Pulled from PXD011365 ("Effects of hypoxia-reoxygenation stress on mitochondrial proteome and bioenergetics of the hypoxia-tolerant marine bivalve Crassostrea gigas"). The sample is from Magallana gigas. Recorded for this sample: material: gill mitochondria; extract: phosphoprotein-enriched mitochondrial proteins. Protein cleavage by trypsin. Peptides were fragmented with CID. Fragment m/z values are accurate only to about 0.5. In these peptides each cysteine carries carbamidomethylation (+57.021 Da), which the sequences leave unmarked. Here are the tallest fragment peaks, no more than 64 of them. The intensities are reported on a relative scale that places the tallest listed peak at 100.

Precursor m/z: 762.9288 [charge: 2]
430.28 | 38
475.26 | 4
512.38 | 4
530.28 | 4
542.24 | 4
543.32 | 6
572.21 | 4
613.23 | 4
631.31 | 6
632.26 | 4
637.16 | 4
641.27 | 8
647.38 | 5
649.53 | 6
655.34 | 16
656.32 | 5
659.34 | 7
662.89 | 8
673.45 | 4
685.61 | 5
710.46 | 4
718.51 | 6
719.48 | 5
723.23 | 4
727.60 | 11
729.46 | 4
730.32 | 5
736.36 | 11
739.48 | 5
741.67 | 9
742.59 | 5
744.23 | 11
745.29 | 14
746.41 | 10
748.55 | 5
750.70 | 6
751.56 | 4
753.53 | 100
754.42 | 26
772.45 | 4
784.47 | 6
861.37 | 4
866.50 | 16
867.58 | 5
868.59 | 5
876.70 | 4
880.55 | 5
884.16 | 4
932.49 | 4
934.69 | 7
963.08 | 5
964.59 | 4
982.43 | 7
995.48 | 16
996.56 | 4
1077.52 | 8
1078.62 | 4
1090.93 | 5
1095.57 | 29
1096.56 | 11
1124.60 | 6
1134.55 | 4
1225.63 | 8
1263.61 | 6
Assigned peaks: {"430.28": "y(4)", "543.32": "y(5) +L", "656.32": "y(6) +L", "753.53": "y(7) +P", "866.50": "y(8) +I", "995.48": "y(9) +E", "1124.60": "y(10) +E", "1225.63": "y(11) +T", "662.89": "y(12)^2 +V", "530.28": "b(5)", "659.34": "b(6) +E", "772.45": "b(7) +I", "982.43": "b(9) +PL", "1095.57": "b(10) +L", "736.36": "y(7)-17", "641.27": "b(6)-18", "964.59": "b(9)-18", "1077.52": "b(10)-18", "631.31": "a(6)", "867.58": "y(8) iso1", "996.56": "y(9) iso1", "1078.62": "b(10)-18 iso1", "1096.56": "b(10) iso1"}
Sequence: VTVTEEIPLLPGEK
Conf.: 0.99
Molecular formula: C69H117N15O23
Precursor mass error: -1.1 ppm
Cleavages seen: 9 of 13
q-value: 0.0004